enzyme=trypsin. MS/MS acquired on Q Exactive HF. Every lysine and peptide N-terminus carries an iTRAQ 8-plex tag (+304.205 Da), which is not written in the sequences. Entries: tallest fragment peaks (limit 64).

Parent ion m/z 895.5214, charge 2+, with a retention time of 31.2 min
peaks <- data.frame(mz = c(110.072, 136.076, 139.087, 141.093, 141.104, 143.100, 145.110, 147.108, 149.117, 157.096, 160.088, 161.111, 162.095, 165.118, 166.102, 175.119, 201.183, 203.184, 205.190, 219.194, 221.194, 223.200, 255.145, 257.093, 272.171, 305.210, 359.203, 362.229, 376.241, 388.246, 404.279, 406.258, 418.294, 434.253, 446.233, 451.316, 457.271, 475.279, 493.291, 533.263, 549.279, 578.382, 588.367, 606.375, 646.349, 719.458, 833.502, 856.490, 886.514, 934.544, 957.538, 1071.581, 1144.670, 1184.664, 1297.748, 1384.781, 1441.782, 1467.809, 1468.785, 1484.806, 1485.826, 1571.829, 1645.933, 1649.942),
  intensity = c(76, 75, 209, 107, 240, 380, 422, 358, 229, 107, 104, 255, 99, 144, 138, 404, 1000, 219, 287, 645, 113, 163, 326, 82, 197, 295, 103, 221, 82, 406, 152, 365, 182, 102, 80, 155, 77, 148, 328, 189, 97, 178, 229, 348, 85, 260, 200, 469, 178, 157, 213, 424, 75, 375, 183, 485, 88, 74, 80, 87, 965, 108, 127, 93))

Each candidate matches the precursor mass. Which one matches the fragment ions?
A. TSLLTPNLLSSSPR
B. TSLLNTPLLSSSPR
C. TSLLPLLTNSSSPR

It is B, TSLLNTPLLSSSPR.

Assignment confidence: 99%
Fragment matches:
- 175.12: y1
- 272.17: y2
- 359.20: y3
- 446.23: y4
- 533.26: y5
- 646.35: y6
- 856.49: y8
- 957.54: y9
- 1071.58: y10
- 1184.66: y11
- 1297.75: y12
- 1384.78: y13
- 406.26: b1
- 493.29: b2
- 606.38: b3
- 719.46: b4
- 833.50: b5
- 934.54: b6
- 1144.67: b8
- 255.15: y2-NH3
- 475.28: b2-H2O
- 588.37: b3-H2O
- 578.38: a3
- 886.51: precursor-H2O++
- 305.21: cleaved tag